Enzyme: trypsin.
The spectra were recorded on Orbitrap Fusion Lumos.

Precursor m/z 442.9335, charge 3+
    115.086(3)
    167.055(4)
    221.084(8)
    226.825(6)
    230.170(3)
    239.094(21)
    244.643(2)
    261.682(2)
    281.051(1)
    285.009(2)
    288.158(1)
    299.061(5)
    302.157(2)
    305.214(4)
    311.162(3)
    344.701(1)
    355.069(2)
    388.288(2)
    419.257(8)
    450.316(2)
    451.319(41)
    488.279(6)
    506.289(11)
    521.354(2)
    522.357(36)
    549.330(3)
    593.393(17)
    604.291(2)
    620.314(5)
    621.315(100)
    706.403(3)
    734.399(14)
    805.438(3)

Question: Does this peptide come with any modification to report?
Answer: Yes, this peptide has a TMTpro tag on the N-terminus and a TMTpro tag on K7.

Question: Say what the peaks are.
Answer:
* 261.682 = y2++
* 305.214 = cleaved tag
* 419.257 = b1+
* 451.319 = y1+
* 488.279 = b2-H2O+
* 506.289 = b2+
* 522.357 = y2+
* 593.393 = y3+
* 604.291 = b3-NH3+
* 621.315 = b3+
* 706.403 = a4+
* 734.399 = b4+
* 805.438 = b5+

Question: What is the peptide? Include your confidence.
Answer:
  [+304.2071]-NSDIAAK[+304.2071] | 0.99

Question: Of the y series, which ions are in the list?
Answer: y1, y2 and y3.